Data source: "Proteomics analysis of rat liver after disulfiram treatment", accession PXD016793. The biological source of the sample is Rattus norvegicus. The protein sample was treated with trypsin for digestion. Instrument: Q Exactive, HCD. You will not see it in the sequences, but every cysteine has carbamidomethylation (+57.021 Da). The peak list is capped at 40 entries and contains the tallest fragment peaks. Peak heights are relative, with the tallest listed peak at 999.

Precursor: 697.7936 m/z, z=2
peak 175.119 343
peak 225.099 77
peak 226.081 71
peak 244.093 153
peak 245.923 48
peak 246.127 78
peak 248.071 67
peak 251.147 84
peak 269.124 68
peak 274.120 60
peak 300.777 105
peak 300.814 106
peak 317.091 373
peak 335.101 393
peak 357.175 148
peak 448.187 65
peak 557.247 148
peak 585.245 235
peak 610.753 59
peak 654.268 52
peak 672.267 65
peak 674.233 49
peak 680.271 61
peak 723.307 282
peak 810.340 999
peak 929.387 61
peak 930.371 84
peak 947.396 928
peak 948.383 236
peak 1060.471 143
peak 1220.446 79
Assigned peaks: 175.119 -> y(1) +R, 723.307 -> y(6), 810.340 -> y(7) +S, 947.396 -> y(8) +H, 1060.471 -> y(9) +I, 610.753 -> y(10) 2+ +C, 654.268 -> y(11) 2+ +S, 335.101 -> b(3) +SSC, 448.187 -> b(4) +I, 585.245 -> b(5) +H, 672.267 -> b(6) +S, 1220.446 -> b(11), 929.387 -> y(8)-H2O, 930.371 -> y(8)-NH3, 317.091 -> b(3)-H2O, 557.247 -> a(5), 225.099 -> internal HS, 246.127 -> internal CI-CO, 248.071 -> internal SC, 251.147 -> internal IH, 274.120 -> internal CI
Candidate: SSCIHSSCTAER (confidence 0.99)
Modifications: only the fixed ones
Elemental formula: C52H87N19O22S2
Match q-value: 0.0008
Precursor neutral mass: 1393.573 Da
Cleavage: one end was not made by the enzyme
Residues the ladder does not order: S7-E11